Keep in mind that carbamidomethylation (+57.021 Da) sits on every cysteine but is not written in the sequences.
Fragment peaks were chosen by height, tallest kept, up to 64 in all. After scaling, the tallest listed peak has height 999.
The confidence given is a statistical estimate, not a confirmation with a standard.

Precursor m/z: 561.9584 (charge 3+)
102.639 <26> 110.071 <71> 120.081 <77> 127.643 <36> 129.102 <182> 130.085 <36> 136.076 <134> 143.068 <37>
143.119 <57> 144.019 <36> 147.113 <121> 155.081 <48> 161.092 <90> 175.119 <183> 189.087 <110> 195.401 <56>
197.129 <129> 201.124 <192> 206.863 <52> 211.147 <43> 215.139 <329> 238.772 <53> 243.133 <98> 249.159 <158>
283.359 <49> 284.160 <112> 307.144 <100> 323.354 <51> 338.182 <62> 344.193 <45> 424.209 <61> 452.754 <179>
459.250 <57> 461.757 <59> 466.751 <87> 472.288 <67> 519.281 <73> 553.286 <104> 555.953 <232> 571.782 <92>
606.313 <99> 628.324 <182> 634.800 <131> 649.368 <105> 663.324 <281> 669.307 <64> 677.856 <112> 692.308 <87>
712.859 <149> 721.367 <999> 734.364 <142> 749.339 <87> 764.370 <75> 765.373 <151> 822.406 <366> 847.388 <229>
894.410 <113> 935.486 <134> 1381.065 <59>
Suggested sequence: ELSVIRDHAGSACLR
Chance of being right: 99%
Mods: only the fixed ones
Calculated monoisotopic mass: 1682.8522 Da
Bond coverage: 8 of 14
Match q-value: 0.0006
Residues whose order the peaks leave open: E1-L2, R6-H8, S11-L14
Peak annotations:
721.367: y13++
215.139: a2
663.324: y6
555.953: parent-H2O+++
201.124: int. LS
175.119: y1
628.324: y11++
712.859: y13-NH3++
734.364: y7
677.856: y12++
606.313: y5
243.133: b2
571.782: y10++
466.751: b8-H2O++
110.071: imm(H)

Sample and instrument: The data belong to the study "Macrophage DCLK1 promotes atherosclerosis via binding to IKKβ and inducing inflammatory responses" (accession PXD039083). Biological source: Homo sapiens. Enzyme used for proteolysis: trypsin. How were the spectra acquired? On Q Exactive Plus, using HCD.